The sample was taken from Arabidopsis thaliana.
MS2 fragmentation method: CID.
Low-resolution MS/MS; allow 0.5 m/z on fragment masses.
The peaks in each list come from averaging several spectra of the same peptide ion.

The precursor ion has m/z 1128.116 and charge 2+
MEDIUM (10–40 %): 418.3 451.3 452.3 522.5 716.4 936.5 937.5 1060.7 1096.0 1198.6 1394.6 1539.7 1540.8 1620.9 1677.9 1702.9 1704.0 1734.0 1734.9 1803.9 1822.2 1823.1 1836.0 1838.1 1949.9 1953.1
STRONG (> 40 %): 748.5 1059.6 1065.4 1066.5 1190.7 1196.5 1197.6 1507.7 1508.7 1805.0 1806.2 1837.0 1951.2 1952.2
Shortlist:
1. (itraq8)-FTYGYEMPVDILAK(itraq8) - 99%
Formula: C92[13C]14H163N21[15N]2O28S | Monoisotopic mass: 2254.2169 Da | Share of listed intensity explained: 71% | Bond coverage: 10 of 13 | Residues the ladder does not order: G4-Y5, P8-D10
Fragment ions:
y(1): 451.3
y(2): 522.5
b(3): 716.4
y(4): 748.5
b(5): 936.5
b(5) M+1: 937.5
y(7): 1059.6
y(7) M+1: 1060.7
b(6): 1065.4
b(6) M+1: 1066.5
y(8): 1190.7
b(7): 1196.5
b(7) M+1: 1197.6
b(10): 1507.7
b(10) M+1: 1508.7
y(11): 1539.7
y(11) M+1: 1540.8
b(11): 1620.9
y(12): 1702.9
y(12) M+1: 1704.0
b(12): 1734.0
b(12) M+1: 1734.9
y(13): 1803.9
b(13): 1805.0
b(13) M+1: 1806.2